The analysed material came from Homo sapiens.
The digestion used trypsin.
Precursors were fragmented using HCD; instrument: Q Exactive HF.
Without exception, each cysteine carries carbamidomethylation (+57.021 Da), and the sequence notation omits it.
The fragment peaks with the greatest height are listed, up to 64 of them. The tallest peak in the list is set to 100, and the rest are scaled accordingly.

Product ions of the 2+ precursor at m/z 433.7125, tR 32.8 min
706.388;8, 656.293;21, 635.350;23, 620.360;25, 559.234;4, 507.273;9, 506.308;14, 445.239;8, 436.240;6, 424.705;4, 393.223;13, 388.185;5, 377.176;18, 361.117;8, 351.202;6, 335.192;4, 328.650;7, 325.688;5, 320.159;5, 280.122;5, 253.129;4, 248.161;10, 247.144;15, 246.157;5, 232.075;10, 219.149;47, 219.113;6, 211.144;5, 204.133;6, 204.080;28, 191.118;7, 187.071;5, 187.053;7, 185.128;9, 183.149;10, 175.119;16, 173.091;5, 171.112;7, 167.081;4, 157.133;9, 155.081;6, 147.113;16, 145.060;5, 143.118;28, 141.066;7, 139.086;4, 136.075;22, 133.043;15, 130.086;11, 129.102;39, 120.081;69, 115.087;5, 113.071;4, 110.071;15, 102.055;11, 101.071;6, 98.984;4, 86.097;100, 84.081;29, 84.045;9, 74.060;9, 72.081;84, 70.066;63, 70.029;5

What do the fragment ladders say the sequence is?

For the precursor at m/z 433.7125 in charge state 2+, the neutral mass is 865.410 Da.

y series, C-terminal end first, starting from the mass of water plus a proton (19.018):
y1 175.119: +156.101 = R
y2 246.157: +71.038 = A
y3 393.223: +147.066 = F
y4 506.308: +113.085 = L/I
y5 635.350: +129.042 = E
y6 706.388: +71.038 = A
Delta mass, final y ion to intact peptide (MH+): 160.03 = C(+57.02)

b ladder, read from the N-terminal end, beginning with a proton (1.007):
b2 232.075: +231.068 = a gap that could be A + C(+57.02)
b3 361.117: +129.042 = E

The matched peptide is CAEIFAR, calculated mass 865.412 Da. The ladders do not distinguish L from I.

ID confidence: 99%
Fragment assignments: 84.045 Imm-E-H2O, 86.097 Imm-L/I, 102.055 Imm-E, 120.081 Imm-F, 133.043 a1, 175.119 y1, 204.080 a2, 232.075 b2, 246.157 y2, 361.117 b3, 393.223 y3, 424.705 precursor-H2O 2+, 506.308 y4, 635.350 y5, 706.388 y6
Likely also present: FVIATSTK/2 at m/z 433.75, with 147.113 y1, 247.144 b2, 248.161 y2, 335.192 y3, 436.240 y4, 507.273 y5, 620.360 y6